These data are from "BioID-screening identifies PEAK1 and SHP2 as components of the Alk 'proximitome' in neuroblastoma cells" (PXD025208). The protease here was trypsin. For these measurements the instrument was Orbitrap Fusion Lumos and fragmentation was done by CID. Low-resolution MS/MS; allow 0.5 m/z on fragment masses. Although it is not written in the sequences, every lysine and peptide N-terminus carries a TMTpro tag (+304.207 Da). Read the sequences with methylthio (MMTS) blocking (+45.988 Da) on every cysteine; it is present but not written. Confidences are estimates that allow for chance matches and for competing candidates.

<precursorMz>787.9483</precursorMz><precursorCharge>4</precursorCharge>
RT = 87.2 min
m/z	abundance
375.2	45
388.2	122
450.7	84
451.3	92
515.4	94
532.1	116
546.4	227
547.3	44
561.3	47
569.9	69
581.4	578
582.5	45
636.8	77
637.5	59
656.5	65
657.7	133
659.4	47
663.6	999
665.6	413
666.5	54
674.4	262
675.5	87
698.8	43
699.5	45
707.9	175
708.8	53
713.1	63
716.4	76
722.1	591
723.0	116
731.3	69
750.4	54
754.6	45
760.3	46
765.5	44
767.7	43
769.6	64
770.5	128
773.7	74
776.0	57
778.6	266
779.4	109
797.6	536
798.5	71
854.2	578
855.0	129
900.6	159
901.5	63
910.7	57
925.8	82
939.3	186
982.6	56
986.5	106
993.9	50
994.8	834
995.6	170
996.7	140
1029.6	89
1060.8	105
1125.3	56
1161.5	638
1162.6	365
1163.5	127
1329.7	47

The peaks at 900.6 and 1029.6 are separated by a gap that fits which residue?
It works out to 129.0, which fits glutamate (E) (residue mass 129.0).

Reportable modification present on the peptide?
Modified: yes (oxidation on M16).

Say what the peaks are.
mz,ion
375.2,y3+
731.3,y7+
1161.5,y10+
581.4,y10++
797.6,y11++
532.1,y11+++
854.2,y12++
910.7,y13++
939.3,y14++
1060.8,y16++
1125.3,y17++
561.3,b3+
900.6,b6+
1029.6,b7+
515.4,b7++
1329.7,b10+
665.6,b10++
722.1,b11++
778.6,b12++
994.8,b13++
770.5,b5-NH3+
713.1,b11-H2O++
674.4,y6+ or b4+
901.5,b6+ isotope
1162.6,y10+ isotope

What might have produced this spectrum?
QGALLLEQDGIIKPWM[Oxidation]GGEISLR
Est. probability: 98%

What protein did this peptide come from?
Bifunctional ligase/repressor BirA (birA, P06709, Escherichia coli), residues 295 to 317.

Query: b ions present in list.
b3, b6, b7, b10, b11, b12 and b13.

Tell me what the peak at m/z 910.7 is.
The annotation at m/z 910.7 is y13++, which stands for the last 13 residues (IIKPWMGGEISLR), charge 2+.